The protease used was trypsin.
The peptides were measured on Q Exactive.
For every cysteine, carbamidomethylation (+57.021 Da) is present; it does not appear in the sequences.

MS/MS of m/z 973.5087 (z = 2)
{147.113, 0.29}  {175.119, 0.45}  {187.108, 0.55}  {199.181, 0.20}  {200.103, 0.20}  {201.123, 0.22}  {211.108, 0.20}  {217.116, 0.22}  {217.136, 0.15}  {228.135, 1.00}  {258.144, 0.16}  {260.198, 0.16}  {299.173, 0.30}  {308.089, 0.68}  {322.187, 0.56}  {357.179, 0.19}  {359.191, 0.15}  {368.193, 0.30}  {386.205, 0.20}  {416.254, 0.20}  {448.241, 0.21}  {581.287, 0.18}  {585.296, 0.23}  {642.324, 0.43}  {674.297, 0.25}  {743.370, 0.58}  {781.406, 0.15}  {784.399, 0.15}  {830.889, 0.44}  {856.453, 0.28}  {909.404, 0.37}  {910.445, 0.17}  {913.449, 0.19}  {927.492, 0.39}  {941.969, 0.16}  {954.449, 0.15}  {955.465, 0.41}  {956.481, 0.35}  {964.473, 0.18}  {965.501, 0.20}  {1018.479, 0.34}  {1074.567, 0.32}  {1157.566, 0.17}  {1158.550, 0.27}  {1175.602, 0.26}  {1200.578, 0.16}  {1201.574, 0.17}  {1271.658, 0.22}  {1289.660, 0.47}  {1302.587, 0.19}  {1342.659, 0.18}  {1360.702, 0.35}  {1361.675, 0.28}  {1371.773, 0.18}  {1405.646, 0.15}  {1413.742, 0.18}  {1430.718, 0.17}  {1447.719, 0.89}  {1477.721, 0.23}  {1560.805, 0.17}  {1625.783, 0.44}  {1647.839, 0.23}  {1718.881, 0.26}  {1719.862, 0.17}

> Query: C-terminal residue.
K (lysine).

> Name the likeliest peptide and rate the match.
VQASLSANTFAITGHAETK, 0.90

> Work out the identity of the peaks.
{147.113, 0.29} [y1]  {175.119, 0.45} [?]  {187.108, 0.55} [?]  {199.181, 0.20} [?]  {200.103, 0.20} [int QA]  {201.123, 0.22} [int SL]  {211.108, 0.20} [b2-NH3]  {217.116, 0.22} [?]  {217.136, 0.15} [?]  {228.135, 1.00} [b2]  {258.144, 0.16} [?]  {260.198, 0.16} [?]  {299.173, 0.30} [b3]  {308.089, 0.68} [?]  {322.187, 0.56} [?]  {357.179, 0.19} [?]  {359.191, 0.15} [y3-H2O]  {368.193, 0.30} [b4-H2O]  {386.205, 0.20} [b4]  {416.254, 0.20} [?]  {448.241, 0.21} [y4]  {581.287, 0.18} [?]  {585.296, 0.23} [y5]  {642.324, 0.43} [y6]  {674.297, 0.25} [?]  {743.370, 0.58} [y7]  {781.406, 0.15} [?]  {784.399, 0.15} [?]  {830.889, 0.44} [?]  {856.453, 0.28} [y8]  {909.404, 0.37} [?]  {910.445, 0.17} [?]  {913.449, 0.19} [?]  {927.492, 0.39} [y9]  {941.969, 0.16} [?]  {954.449, 0.15} [?]  {955.465, 0.41} [?]  {956.481, 0.35} [?]  {964.473, 0.18} [?]  {965.501, 0.20} [?]  {1018.479, 0.34} [?]  {1074.567, 0.32} [y10]  {1157.566, 0.17} [?]  {1158.550, 0.27} [?]  {1175.602, 0.26} [y11]  {1200.578, 0.16} [?]  {1201.574, 0.17} [?]  {1271.658, 0.22} [y12-H2O]  {1289.660, 0.47} [y12]  {1302.587, 0.19} [?]  {1342.659, 0.18} [?]  {1360.702, 0.35} [y13]  {1361.675, 0.28} [?]  {1371.773, 0.18} [?]  {1405.646, 0.15} [?]  {1413.742, 0.18} [?]  {1430.718, 0.17} [?]  {1447.719, 0.89} [y14]  {1477.721, 0.23} [?]  {1560.805, 0.17} [y15]  {1625.783, 0.44} [?]  {1647.839, 0.23} [y16]  {1718.881, 0.26} [y17]  {1719.862, 0.17} [?]

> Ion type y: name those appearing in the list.
y1, y4, y5, y6, y7, y8, y9, y10, y11, y12, y13, y14, y15, y16 and y17.